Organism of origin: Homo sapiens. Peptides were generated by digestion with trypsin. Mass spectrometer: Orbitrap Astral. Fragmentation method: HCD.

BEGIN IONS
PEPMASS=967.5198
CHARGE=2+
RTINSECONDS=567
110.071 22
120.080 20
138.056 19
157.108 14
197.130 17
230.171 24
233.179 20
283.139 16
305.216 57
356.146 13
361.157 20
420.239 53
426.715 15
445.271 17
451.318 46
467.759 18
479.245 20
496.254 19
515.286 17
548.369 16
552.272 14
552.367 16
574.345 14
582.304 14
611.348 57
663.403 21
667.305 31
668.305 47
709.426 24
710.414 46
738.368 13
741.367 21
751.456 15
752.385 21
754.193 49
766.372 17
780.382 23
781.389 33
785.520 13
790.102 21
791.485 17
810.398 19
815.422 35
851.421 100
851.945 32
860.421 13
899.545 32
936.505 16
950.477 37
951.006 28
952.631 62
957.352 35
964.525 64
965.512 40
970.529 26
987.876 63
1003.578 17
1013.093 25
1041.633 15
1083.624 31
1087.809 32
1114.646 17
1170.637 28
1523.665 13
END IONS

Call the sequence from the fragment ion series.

The 2+ precursor ion, m/z 967.5198, has neutral mass 1933.025 Da.

y series read C-terminus first; origin at water plus a proton (19.018):
y1 451.318: +432.300 = K(+304.21)
y2 611.348: +160.030 = C(+57.02)
y3 710.414: +99.066 = V
y5 970.529: +260.115 = possibly L/I + M(+15.99), or P + Y (order not shown)
y6 1083.624: +113.095 = L/I
From the last y ion up to MH+: 850.41 = an unresolved gap

Starting from a proton (1.007), the b series reads from the N-terminus:
b1 420.239: +419.232 = D with the terminal +304.21
b3 667.305: +247.066 = possibly C(+57.02) + S (order not shown)
b4 780.382: +113.077 = L/I
b5 851.421: +71.039 = A

Result: [+304.2071]-D{247.066}LAL{260.115}VC[+57.0215]K[+304.2071], incomplete where a mass is shown. L = Leu or Ile.

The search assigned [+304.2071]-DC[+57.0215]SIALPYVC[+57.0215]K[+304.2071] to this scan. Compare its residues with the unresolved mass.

- C[+57.0215]S: calculated 247.063, observed 247.066
- PY: calculated 260.116, observed 260.115
Calculated mass 1933.030 Da; observed 1933.025 Da.

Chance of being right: 0.99
Fragment matches: 305.22 [cleaved tag]; 420.24 [b1]; 451.32 [y1]; 552.27 [a2]; 611.35 [y2]; 667.31 [b3]; 710.41 [y3]; 752.39 [a4]; 780.38 [b4]; 851.42 [b5]; 970.53 [y5]; 1083.62 [y6]